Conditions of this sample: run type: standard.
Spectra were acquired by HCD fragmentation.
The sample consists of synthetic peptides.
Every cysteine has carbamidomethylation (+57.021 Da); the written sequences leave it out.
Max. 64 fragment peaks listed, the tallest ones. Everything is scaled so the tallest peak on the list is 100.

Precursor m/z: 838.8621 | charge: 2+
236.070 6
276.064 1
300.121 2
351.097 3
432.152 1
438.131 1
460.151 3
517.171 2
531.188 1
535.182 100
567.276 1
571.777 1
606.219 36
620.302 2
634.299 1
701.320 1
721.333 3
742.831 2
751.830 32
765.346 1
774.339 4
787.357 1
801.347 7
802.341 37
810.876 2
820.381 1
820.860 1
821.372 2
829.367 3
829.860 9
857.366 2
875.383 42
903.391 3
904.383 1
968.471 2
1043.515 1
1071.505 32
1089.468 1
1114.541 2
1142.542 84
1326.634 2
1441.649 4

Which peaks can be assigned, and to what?
y2 236.070
internal DC 276.064
internal PSD 300.121
y3 351.097
b4 432.152
y4 438.131
internal PSDC 460.151
y5-H2O 517.171
y5 535.182
internal PVAPSD 567.276
b10^2+ 571.777
y6 606.219
b11^2+ 620.302
internal PCRWT 701.320
b13^2+ 721.333
y13-H2O^2+ 742.831
y13^2+ 751.830
b6 774.339
b14^2+ 801.347
y8 802.341
precursor-H2O^2+ 829.860
b7-H2O 857.366
b7 875.383
y9 903.391
a9 1043.515
b9 1071.505
y10 1089.468
a10 1114.541
b10 1142.542
b12 1326.634
b13 1441.649

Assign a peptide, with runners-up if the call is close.
#1 SSPCRWTPVAPSDCG	99%

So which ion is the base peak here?
m/z 535.182 is due to y5, that is, the last 5 residues (PSDCG), charge 1+.

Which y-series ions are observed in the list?
y2, y3, y4, y5, y6, y8, y9, y10 and y13.

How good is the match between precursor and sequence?
Error in ppm: +0.8 (calculated m/z 838.8614).